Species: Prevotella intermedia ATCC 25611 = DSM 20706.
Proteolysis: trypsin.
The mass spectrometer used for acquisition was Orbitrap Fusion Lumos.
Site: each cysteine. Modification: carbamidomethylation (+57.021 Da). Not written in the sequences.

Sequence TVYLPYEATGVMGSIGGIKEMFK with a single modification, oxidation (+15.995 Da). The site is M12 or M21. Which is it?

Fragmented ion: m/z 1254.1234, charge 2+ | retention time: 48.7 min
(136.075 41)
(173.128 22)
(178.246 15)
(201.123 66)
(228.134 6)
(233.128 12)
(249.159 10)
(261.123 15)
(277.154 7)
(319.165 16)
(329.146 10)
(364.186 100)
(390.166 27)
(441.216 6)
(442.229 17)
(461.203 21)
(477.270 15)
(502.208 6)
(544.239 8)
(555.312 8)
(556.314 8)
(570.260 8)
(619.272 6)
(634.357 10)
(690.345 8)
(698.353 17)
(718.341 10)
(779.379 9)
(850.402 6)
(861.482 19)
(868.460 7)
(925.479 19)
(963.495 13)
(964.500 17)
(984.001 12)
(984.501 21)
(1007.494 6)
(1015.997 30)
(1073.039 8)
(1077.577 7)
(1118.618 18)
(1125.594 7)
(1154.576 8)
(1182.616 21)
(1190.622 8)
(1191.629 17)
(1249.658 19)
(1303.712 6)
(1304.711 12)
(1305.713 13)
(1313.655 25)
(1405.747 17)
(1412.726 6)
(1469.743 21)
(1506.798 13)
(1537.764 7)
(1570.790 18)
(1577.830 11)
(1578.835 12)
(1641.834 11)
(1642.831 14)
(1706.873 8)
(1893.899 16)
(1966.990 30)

On the basis of y_4 at 570.260, y_8 at 925.479 and y_11 at 1182.616, the site that fits is M21, not M12. The modification lies on M21, hence TVYLPYEATGVMGSIGGIKEM[+15.9949]FK.

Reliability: probable
What each peak is:
imm. Y	136.075
a_2	173.128
b_2	201.123
internal PY-CO	233.128
internal PY	261.123
y_2-NH3	277.154
b_3	364.186
internal PYE	390.166
y_3	441.216
internal PYEA	461.203
b_4	477.270
b_5-H2O	556.314
y_4	570.260
internal PYEATG	619.272
y_5-CH4SO	634.357
y_5	698.353
y_8-CH4SO	861.482
y_7	868.460
y_8	925.479
y_19-CH4SO^2	984.001
y_19-CH4SO^2 M+1	984.501
y_19-NH3^2	1007.494
y_19^2	1015.997
y_11-CH4SO	1118.618
y_10	1125.594
y_11	1182.616
y_12-CH4SO	1249.658
y_12	1313.655
y_14-CH4SO	1405.747
y_13	1412.726
y_14	1469.743
y_15-CH4SO	1506.798
y_15	1570.790
y_16-CH4SO	1577.830
y_16-CH4SO M+1	1578.835
y_16	1641.834
y_16 M+1	1642.831
y_17-CH4SO	1706.873
y_19-CH4SO	1966.990
Probable co-eluting peptide: NLCNIPCSALLSSDITASVNCAK (2+), giving b_2 228.134, b_4 502.208, y_8 850.402, y_9 963.495, y_18 1893.899